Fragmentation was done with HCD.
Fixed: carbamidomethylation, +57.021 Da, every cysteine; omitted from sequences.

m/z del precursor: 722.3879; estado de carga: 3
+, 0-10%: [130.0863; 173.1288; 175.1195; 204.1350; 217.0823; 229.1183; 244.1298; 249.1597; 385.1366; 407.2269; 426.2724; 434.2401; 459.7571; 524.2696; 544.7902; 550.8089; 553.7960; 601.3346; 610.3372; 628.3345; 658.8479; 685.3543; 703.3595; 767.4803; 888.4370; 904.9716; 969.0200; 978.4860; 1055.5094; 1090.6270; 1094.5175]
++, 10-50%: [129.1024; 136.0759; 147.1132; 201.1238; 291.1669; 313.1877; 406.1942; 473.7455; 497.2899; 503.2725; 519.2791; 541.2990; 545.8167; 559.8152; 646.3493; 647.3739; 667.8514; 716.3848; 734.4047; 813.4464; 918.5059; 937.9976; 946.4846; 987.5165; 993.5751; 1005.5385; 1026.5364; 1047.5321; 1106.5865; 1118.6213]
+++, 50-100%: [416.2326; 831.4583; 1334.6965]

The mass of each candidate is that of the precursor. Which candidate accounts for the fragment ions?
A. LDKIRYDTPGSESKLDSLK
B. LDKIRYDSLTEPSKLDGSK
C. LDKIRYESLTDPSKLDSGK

Option C, LDKIRYESLTDPSKLDSGK.

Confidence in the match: 0.99
Explained peaks:
129.1024  y1-H2O
130.0863  y1-NH3
136.0759  Y immonium
147.1132  y1
201.1238  a2
204.1350  y2
217.0823  internal-ES
229.1183  b2
244.1298  internal-DK
291.1669  y3
313.1877  internal-PSK
406.1942  y4
407.2269  y8-H2O^2+
416.2326  y8^2+
426.2724  internal-PSKL
459.7571  b7^2+
473.7455  y9^2+
503.2725  b8^2+
519.2791  y5
524.2696  y10^2+
541.2990  internal-PSKLD
550.8089  b9-H2O^2+
559.8152  b9^2+
601.3346  b10-H2O^2+
610.3372  b10^2+
628.3345  internal-PSKLDS
646.3493  y17^3+
647.3739  y6
658.8479  b11-H2O^2+
667.8514  b11^2+
716.3848  b12^2+
734.4047  y7
813.4464  y8-H2O
831.4583  y8
904.9716  y16^2+
918.5059  b7
937.9976  b16^2+
946.4846  y9
969.0200  y17^2+
1005.5385  b8
1026.5364  y18^2+
1047.5321  y10
1090.6270  a9
1118.6213  b9
1334.6965  b11